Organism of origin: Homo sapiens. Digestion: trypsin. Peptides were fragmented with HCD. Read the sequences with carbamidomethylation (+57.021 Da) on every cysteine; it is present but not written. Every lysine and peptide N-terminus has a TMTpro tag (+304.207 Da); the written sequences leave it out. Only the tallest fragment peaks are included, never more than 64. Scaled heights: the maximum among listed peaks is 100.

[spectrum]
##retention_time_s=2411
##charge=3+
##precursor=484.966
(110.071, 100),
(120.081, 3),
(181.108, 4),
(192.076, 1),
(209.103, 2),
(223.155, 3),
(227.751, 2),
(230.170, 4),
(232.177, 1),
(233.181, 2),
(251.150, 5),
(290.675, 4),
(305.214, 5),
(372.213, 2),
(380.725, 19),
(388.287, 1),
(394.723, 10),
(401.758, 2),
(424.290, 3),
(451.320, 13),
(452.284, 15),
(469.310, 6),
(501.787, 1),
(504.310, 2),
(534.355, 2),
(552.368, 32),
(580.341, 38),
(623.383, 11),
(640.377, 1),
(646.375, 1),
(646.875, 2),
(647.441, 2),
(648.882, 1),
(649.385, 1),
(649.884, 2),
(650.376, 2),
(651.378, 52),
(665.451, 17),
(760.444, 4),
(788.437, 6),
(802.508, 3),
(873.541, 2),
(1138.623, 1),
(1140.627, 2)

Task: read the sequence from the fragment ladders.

Precursor: m/z 484.966; charge: 3+; neutral mass: 1451.876 Da.

The y-ion series, read from the C-terminus, with a start of 19.018 (water plus a proton):
y1 451.320: +432.302 = K(+304.21)
y2 552.368: +101.048 = T
y3 665.451: +113.083 = L/I
y4 802.508: +137.057 = H
y5 873.541: +71.033 = A
Beyond the last y ion, up to the whole peptide (MH+): 579.34 = possibly F + Q, after taking off the terminal +304.21

Stepping through the b ions from the N-terminus, beginning from a proton (1.007):
b1 452.284: +451.277 = F with the terminal +304.21
b2 580.341: +128.057 = Q
b3 651.378: +71.037 = A
b4 788.437: +137.059 = H
What is left from the last b ion to MH+ less water: 646.44 = a stretch of undetermined residues

Match = FQAHLTK, mass (calc.) = 1451.875 Da. The masses do not tell L from I, so that choice is not read from the ladders.

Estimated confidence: 0.99
Fragment ions: 110.071 immonium H, 120.081 immonium F, 181.108 internal AH-CO, 209.103 internal AH, 223.155 internal HL-CO, 251.150 internal HL, 305.214 whole tag, 394.723 b4²⁺, 401.758 y4²⁺, 424.290 a1, 451.320 y1, 452.284 b1, 501.787 b6²⁺, 534.355 y2-H2O, 552.368 y2, 580.341 b2, 623.383 a3, 647.441 y3-H2O, 651.378 b3, 665.451 y3, 760.444 a4, 788.437 b4, 802.508 y4, 873.541 y5